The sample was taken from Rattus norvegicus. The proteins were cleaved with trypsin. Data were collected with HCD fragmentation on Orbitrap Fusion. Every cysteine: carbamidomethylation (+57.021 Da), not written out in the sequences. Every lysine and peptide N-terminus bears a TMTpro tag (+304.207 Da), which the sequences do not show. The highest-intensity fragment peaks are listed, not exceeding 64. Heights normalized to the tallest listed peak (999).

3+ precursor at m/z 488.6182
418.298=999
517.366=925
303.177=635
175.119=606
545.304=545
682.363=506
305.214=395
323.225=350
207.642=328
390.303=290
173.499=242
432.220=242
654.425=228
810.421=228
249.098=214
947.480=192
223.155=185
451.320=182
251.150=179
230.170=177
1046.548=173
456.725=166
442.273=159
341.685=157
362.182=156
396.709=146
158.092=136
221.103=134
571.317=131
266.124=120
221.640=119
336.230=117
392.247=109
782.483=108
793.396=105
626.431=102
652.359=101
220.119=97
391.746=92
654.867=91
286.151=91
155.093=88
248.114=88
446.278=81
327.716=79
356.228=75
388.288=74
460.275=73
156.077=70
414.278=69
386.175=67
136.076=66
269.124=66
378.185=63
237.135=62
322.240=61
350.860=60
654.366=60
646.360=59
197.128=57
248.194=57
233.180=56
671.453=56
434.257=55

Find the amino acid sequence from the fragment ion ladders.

The neutral mass calculated from the precursor m/z 488.6182 and charge 3+ is 1462.833 Da.

y-ion series, C-terminus onward, starting at 19.018 (water plus a proton):
y1 175.119: +156.101 = R
y2 303.177: +128.058 = Q
y3 432.220: +129.043 = E
y4 545.304: +113.084 = L/I
y5 682.363: +137.059 = H
y6 810.421: +128.058 = Q
y7 947.480: +137.059 = H
y8 1046.548: +99.068 = V
The gap from the last y ion to the whole peptide (MH+) is 417.29, which corresponds to L/I with the terminal +304.21

Starting from a proton (1.007), the b series reads from the N-terminus:
b1 418.298: +417.291 = L/I with the terminal +304.21
b2 517.366: +99.068 = V
b3 654.425: +137.059 = H
b4 782.483: +128.058 = Q

For the matched peptide, IVHQHLEQR, the calculated mass is 1462.833 Da. Caveat: nothing in these steps tells L from I.

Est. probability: 0.99
Annotated peaks:
- b1, 418.298
- b2, 517.366
- y2, 303.177
- y1, 175.119
- y4, 545.304
- y5, 682.363
- cleaved tag, 305.214
- a1, 390.303
- y3, 432.220
- b3, 654.425
- y6, 810.421
- y7, 947.480
- internal HL-CO, 223.155
- internal HL, 251.150
- y8, 1046.548
- y5 2+, 341.685
- y6-H2O 2+, 396.709
- y1-NH3, 158.092
- internal HQ, 266.124
- b4, 782.483
- y6-NH3, 793.396
- a3, 626.431
- b4 2+, 391.746
- y2-NH3, 286.151
- b3 2+, 327.716
- b5 2+, 460.275
- internal VH, 237.135